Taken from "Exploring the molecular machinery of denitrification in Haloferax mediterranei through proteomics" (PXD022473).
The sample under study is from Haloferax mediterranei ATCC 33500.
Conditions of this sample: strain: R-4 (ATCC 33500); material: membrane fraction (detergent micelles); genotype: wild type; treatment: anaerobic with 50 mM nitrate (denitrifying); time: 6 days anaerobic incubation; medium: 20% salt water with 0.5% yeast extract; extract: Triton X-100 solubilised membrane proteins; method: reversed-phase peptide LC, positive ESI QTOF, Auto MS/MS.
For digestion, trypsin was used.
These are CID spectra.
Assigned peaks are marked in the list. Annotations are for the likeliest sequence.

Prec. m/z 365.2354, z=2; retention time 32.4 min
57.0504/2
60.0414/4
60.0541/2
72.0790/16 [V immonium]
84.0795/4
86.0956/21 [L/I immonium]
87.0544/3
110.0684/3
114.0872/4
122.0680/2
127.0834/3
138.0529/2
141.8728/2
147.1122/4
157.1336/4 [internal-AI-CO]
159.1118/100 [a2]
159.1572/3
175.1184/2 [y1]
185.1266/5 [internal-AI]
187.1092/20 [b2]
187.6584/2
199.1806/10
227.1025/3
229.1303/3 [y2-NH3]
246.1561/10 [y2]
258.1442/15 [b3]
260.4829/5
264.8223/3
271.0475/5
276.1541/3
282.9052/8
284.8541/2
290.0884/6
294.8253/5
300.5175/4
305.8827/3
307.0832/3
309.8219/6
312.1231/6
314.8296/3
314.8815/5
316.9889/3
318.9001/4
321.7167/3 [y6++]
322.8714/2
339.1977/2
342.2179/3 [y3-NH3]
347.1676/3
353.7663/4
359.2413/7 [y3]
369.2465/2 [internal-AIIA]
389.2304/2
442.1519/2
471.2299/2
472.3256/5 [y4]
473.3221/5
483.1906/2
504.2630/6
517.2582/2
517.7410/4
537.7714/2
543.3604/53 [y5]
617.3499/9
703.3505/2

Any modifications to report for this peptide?
No modifications to list.

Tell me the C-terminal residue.
Arginine, R.

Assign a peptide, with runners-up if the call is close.
SVAIIAR
Match probability: 0.95

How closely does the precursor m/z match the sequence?
Compared with the calculated m/z (365.2345), the error amounts to +2.4 ppm.

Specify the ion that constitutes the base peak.
m/z 159.1118 represents a2, namely the first 2 residues (SV), charge 1+, minus CO.

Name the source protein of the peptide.
Glutamate dehydrogenase (gdhA1, I3R6K7), residues 216 to 222; it is shared, with other genes numbering 1.

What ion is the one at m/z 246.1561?
For m/z 246.1561, the assignment is y2: the last 2 residues (AR), charge 1+.